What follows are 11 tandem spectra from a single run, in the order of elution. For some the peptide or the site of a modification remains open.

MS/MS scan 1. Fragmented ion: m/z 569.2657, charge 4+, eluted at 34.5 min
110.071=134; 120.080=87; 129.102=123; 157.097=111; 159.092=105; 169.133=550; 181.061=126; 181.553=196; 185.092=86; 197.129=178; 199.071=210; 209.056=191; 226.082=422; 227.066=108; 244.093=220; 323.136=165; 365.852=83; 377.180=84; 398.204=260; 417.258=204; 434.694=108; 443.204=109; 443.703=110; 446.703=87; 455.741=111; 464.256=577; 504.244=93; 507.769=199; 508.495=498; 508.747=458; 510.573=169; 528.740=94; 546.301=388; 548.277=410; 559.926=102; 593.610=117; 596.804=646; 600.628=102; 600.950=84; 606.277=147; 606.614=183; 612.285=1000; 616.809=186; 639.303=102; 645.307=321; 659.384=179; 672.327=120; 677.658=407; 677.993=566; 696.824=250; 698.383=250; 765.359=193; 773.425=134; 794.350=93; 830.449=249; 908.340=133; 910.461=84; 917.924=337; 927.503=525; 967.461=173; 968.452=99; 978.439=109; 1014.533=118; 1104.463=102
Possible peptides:
  ENPVGTFHC(+57.02)SMSPGNLEKNR (high, 99%)
Molecular formula: C94H148N30O32S2
Mass error: +0.9 ppm
Residues the ladder does not order: E1-N2, G5-F7, S10-M11, K18-R20
Explained peaks:
* 110.071 = Imm-H
* 120.080 = Imm-F
* 129.102 = internal VG-CO
* 157.097 = internal VG
* 169.133 = internal PV-CO
* 185.092 = internal SP
* 197.129 = internal PV
* 226.082 = b2-H2O
* 227.066 = b2-NH3
* 244.093 = b2
* 323.136 = b3-H2O
* 417.258 = y3
* 443.204 = internal GTFH
* 455.741 = y8-NH3++
* 464.256 = y8++
* 507.769 = y9++
* 508.495 = y18++++
* 508.747 = y18++++ iso1
* 510.573 = y13+++
* 546.301 = y4
* 612.285 = y16+++
* 616.809 = y11++
* 645.307 = y17+++
* 659.384 = y5
* 677.658 = y18+++
* 677.993 = y18+++ iso1
* 696.824 = y12++
* 765.359 = y13++
* 773.425 = y6
* 830.449 = y7
* 917.924 = y16++
* 927.503 = y8
* 967.461 = y17++
* 1014.533 = y9

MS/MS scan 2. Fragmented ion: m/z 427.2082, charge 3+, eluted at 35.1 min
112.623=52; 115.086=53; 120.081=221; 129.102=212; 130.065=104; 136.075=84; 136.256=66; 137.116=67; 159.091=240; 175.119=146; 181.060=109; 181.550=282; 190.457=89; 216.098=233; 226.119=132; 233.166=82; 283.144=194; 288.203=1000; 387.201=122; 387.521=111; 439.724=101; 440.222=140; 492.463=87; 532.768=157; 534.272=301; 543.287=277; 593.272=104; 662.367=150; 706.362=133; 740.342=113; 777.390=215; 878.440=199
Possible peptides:
  SQWTDKMDLR (high, 99%)
Molecular formula: C54H86N16O18S
Mass error: +0.1 ppm
Residues the ladder does not order: S1-Q2, M7-D8
Explained peaks:
* 159.091 = Imm-W
* 175.119 = y1
* 216.098 = b2
* 288.203 = y2
* 439.724 = y7++
* 532.768 = y8++
* 534.272 = y4
* 662.367 = y5
* 777.390 = y6
* 878.440 = y7

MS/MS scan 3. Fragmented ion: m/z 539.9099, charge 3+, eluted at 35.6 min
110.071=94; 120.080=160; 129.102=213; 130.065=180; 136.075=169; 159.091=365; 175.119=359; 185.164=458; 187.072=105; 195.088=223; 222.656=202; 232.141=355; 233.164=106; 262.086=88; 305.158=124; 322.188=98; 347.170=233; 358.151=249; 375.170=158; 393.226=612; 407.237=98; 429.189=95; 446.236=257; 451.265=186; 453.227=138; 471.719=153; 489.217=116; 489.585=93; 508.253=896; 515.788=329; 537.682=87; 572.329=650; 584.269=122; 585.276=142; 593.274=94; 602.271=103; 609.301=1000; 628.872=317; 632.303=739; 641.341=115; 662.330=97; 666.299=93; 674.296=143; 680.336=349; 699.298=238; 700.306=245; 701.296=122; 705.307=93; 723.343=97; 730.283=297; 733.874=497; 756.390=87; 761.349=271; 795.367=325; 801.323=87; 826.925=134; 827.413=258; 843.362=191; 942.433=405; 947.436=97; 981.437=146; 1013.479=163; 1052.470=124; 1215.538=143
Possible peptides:
  NPKQSNSYDMFMR (fairly high, 90%)
Molecular formula: C68H104N20O22S2
Mass error: +0.2 ppm
Residues the ladder does not order: N1-Y8, F11-M12
Explained peaks:
* 120.080 = Imm-F
* 136.075 = Imm-Y
* 175.119 = y1
* 322.188 = b3-H2O
* 453.227 = y3
* 584.269 = y4
* 699.298 = y5

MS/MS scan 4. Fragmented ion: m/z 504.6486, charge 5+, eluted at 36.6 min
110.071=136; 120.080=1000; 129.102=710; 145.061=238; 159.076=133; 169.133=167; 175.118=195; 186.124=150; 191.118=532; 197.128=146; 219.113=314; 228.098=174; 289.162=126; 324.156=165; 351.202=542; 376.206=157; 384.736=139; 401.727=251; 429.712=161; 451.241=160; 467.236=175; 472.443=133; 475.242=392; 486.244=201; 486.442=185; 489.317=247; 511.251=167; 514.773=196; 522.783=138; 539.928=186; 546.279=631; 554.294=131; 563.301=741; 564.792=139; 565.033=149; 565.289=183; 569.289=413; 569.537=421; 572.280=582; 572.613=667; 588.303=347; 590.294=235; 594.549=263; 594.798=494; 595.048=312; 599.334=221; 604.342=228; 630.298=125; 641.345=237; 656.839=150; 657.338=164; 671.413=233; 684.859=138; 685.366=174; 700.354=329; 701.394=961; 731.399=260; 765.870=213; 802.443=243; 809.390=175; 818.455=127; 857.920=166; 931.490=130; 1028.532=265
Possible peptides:
  GSTGSLKSSPSMSHMEALGKAWNR (high, 99%)
Molecular formula: C105H171N33O35S2
Mass error: +0.4 ppm
Residues the ladder does not order: G1-S2, T3-K7, E16-L18, G19-K20
Explained peaks:
* 110.071 = Imm-H
* 145.061 = b2
* 175.118 = y1
* 228.098 = b3-H2O
* 289.162 = y2
* 467.236 = y12+++
* 475.242 = y3
* 486.244 = b11-H2O++
* 522.783 = y9++
* 539.928 = y14+++
* 546.279 = y4
* 572.280 = y15+++
* 572.613 = y15+++ iso1
* 588.303 = y10++
* 630.298 = y17+++
* 656.839 = y11++
* 657.338 = y5-NH3
* 700.354 = y12++
* 731.399 = y6
* 765.870 = y13++
* 809.390 = y14++
* 857.920 = y15++
Likely interfering peptide: FASASIKIAPPETPDSKVR (4+, m/z 504.28): b2 219.113, y4 489.317, y5 604.342, y6 701.394, y7 802.443, y8 931.490, y9 1028.532

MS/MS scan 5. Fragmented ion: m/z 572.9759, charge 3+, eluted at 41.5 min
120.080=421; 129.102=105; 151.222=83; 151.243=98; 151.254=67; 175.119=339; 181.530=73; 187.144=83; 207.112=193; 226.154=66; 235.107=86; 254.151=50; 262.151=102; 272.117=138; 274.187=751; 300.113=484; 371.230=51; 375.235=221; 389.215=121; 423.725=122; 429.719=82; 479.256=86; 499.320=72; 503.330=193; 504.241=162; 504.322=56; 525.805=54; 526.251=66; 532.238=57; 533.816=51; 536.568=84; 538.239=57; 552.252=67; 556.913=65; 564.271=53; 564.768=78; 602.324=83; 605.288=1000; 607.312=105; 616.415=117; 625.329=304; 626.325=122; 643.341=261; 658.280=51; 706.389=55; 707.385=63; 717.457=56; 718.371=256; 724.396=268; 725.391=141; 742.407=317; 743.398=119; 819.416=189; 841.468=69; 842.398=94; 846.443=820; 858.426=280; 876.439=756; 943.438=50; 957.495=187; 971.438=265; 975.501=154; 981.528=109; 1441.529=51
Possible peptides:
  ENKTAVVVGTITDDVR (high, 99%)
Molecular formula: C72H125N21O27
Mass error: +0.3 ppm
Residues the ladder does not order: E1-V6
Explained peaks:
* 175.119 = y1
* 274.187 = y2
* 371.230 = internal TAVV
* 389.215 = y3
* 429.719 = y8-H2O++
* 479.256 = y9-H2O++
* 504.241 = y4
* 605.288 = y5
* 625.329 = b6-H2O
* 643.341 = b6
* 718.371 = y6
* 724.396 = b7-H2O
* 725.391 = b7-NH3
* 742.407 = b7
* 819.416 = y7
* 841.468 = b8
* 858.426 = y8-H2O
* 876.439 = y8
* 957.495 = y9-H2O
* 975.501 = y9
* 981.528 = b10-H2O

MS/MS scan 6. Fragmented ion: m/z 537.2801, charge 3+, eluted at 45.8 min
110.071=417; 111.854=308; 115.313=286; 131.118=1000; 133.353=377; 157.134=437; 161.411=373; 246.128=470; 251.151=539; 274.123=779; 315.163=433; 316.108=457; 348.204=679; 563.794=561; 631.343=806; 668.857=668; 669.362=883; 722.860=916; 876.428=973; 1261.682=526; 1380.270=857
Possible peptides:
  IC(+57.02)PLHISVKEELDG (low, 60%)
Explained peaks:
* 110.071 = Imm-H
* 246.128 = a2
* 274.123 = b2
* 348.204 = internal PLH
* 563.794 = y10++
* 668.857 = y12++
* 669.362 = y12++ iso1
* 876.428 = y8

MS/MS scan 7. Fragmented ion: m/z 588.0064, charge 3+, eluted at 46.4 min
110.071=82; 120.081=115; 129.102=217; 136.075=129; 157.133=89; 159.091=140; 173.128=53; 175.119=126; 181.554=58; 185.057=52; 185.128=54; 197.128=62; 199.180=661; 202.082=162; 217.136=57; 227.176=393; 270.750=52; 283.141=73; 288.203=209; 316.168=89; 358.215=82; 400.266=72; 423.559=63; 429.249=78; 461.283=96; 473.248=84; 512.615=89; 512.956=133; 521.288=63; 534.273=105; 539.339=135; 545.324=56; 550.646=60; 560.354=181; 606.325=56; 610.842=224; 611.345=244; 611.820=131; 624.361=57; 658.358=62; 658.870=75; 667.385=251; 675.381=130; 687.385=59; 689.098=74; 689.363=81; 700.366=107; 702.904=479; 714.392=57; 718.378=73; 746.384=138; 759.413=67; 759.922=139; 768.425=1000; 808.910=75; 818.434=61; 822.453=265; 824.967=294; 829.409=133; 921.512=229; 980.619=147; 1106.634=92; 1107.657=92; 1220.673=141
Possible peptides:
  ILMAINGKVFDVTKGR (high, 99%)
Molecular formula: C79H136N22O21S
Mass error: +0.1 ppm
Residues the ladder does not order: G7-K8, T13-G15
Explained peaks:
* 120.081 = Imm-F
* 157.133 = internal AI-CO
* 175.119 = y1
* 185.128 = internal AI
* 199.180 = a2
* 227.176 = b2
* 316.168 = internal LMA
* 358.215 = b3
* 429.249 = b4
* 461.283 = y4
* 512.615 = y14+++
* 560.354 = y5
* 610.842 = y11++
* 611.345 = y11++ iso1
* 658.358 = y6-NH3
* 658.870 = y12-NH3++
* 667.385 = y12++
* 675.381 = y6
* 702.904 = y13++
* 759.413 = y14-H2O++
* 768.425 = y14++
* 822.453 = y7
* 824.967 = y15++
* 921.512 = y8
* 1106.634 = y10
* 1220.673 = y11

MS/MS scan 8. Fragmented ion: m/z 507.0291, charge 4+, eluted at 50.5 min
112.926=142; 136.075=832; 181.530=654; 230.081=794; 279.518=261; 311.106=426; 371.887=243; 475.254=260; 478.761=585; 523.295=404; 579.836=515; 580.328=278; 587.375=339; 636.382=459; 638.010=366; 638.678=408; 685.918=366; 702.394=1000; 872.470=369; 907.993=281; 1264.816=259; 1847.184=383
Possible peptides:
  LPAEDEVLLQKLREESR (fairly high, 90%)
Molecular formula: C87H149N25O30
Mass error: -1.4 ppm
Residues the ladder does not order: E4-E6, Q10-R17
Explained peaks:
* 478.761 = y16++++
* 523.295 = y8++
* 579.836 = y9++
* 636.382 = y10++
* 638.010 = y16+++
* 685.918 = y11++
* 872.470 = y14++
* 907.993 = y15++

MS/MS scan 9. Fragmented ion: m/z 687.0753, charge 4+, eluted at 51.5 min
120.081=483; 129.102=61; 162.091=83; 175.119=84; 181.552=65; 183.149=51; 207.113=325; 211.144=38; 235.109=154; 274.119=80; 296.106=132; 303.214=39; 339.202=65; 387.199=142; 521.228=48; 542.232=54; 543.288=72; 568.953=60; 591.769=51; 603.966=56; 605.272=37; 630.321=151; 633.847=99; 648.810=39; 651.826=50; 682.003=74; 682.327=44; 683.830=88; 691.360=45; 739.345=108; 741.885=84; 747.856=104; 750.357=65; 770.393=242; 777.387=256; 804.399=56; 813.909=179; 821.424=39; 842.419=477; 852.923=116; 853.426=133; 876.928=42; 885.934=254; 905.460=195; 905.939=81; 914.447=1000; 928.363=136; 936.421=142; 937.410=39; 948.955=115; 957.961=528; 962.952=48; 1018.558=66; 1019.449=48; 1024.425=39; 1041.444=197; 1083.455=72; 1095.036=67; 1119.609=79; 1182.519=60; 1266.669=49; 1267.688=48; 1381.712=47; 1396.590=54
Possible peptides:
  C(+57.02)YPHPGSELPLQALVM(+15.99)GEGTC(+57.02)EKR (fairly high, 90%)
Molecular formula: C116H185N33O38S3
Mass error: +0.0 ppm
Residues the ladder does not order: C1-E8, A13-L14, G17-E18, G19-E22
Explained peaks:
* 175.119 = y1
* 296.106 = a2
* 303.214 = y2
* 339.202 = internal PLQ
* 521.228 = b9++
* 542.232 = y9++
* 568.953 = y15+++
* 591.769 = y10++
* 605.272 = internal PHPGSE
* 651.826 = y12-CH4SO++
* 683.830 = y12++
* 739.345 = y13-NH3++
* 747.856 = y13++
* 750.357 = y6
* 804.399 = y14++
* 852.923 = y15++
* 853.426 = y15++ iso1
* 928.363 = b8
* 936.421 = y8
* 1041.444 = b9
* 1083.455 = y9
* 1182.519 = y10

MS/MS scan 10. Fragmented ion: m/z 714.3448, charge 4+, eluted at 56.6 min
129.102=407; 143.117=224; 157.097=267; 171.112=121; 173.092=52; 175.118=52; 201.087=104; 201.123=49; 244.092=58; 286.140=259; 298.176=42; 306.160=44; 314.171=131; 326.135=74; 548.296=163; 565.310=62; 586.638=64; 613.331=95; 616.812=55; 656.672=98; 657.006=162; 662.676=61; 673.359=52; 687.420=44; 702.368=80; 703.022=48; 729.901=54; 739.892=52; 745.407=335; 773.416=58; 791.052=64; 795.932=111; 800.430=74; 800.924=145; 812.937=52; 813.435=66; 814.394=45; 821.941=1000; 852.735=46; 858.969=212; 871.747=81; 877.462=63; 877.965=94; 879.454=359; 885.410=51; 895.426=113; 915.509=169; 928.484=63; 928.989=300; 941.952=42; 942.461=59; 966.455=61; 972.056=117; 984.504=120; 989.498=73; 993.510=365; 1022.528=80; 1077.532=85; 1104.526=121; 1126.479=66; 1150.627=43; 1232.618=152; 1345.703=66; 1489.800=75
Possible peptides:
  AVAGDASESALLKC(+57.02)IELC(+57.02)C(+57.02)GSVKEMR (fairly high, 90%)
Molecular formula: C116H200N34O41S4
Mass error: +0.3 ppm
Residues the ladder does not order: A1-V2, A6-E8, S9-L11, K13-L17, C19-E24
Explained peaks:
* 143.117 = a2
* 171.112 = b2
* 175.118 = y1
* 306.160 = y2
* 814.394 = y21+++
* 852.735 = y22+++
* 871.747 = y23+++
* 885.410 = y14++
* 895.426 = y24+++
* 941.952 = y15++
* 942.461 = y15++ iso1
* 966.455 = y8
* 989.498 = y16-H2O++
* 1077.532 = y18++
* 1126.479 = y9
Likely interfering peptide: GVEVDPSLIKDTWHQVYR (3+, m/z 714.70): b2 157.097, b3 286.140, y4 565.310, y5 702.368, y8 1104.526, y9 1232.618, y10 1345.703

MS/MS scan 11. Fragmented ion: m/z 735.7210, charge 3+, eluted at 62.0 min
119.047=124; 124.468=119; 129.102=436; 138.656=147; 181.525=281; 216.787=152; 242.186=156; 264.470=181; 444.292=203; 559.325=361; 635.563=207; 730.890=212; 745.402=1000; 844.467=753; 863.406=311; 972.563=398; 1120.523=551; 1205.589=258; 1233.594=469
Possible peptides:
  AIFRMEDEQLKVWDVIGR (fairly high, 90%)
Molecular formula: C99H157N27O28S
Mass error: -0.0 ppm
Residues the ladder does not order: A1-D7, E8-Q9, V15-R18
Explained peaks:
* 242.186 = internal LK
* 444.292 = y4
* 559.325 = y5
* 730.890 = b12++
* 745.402 = y6
* 844.467 = y7
* 863.406 = b7
* 972.563 = y8
* 1120.523 = b9
* 1233.594 = b10

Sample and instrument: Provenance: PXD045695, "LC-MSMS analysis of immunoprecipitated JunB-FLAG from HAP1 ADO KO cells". This sample is of Homo sapiens origin. The study asks whether N-terminal cysteine proteins are acetylated by NatA or oxidised by the oxygen-sensing enzyme ADO. Here, FLAG-tagged JunB was immunoprecipitated from ADO knockout HAP1 cells treated with control siRNA or siRNA against NAA10 or NAA20, with two biological replicates each. The JunB N-terminal acetylation status was then determined by LC-MS/MS. Flag-Trap immunoprecipitation of JUNB-FLAG, on-bead reduction (DTT), alkylation (chloroacetamide), overnight Arg-C digestion, C18 desalting; nanoLC (Ultimate 3000, EASY-spray) coupled to Orbitrap Eclipse, label-free DDA. Experimental condition: strain: HAP1; material: cells; genotype: ADO knockout, transfected with JUNB-FLAG plasmid; health: chronic myelogenous leukemia derived cell line; treatment: non-targeting control siRNA; dose: 25 nM siRNA; medium: IMDM; extract: JUNB-FLAG immunoprecipitation (Flag-Trap), Arg-C digest. The measurements used Orbitrap Eclipse as the mass spectrometer and HCD for fragmentation.